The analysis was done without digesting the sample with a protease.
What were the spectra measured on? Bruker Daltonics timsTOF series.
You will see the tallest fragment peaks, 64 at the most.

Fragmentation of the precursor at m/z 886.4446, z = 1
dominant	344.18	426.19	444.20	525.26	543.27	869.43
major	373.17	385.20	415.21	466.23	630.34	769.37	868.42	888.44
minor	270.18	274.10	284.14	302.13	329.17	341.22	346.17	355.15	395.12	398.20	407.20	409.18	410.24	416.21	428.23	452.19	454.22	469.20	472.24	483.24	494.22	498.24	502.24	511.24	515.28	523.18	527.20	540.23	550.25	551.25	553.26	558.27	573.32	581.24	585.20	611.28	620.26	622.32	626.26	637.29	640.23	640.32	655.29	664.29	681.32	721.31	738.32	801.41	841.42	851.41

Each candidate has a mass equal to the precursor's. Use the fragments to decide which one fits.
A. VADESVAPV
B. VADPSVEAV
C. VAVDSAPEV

(C)

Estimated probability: 95%
Ions assigned: 344.18 -> y3 | 543.27 -> b6 | 869.43 -> parent-NH3 | 525.26 -> b6-H2O | 373.17 -> int. AVDS | 868.42 -> parent-H2O | 769.37 -> b8 | 415.21 -> y4 | 385.20 -> b4 | 454.22 -> b5-H2O | 302.13 -> int. VDS | 515.28 -> a6 | 274.10 -> int. DSA | 472.24 -> b5 | 270.18 -> b3 | 622.32 -> b7-H2O | 502.24 -> y5 | 640.32 -> b7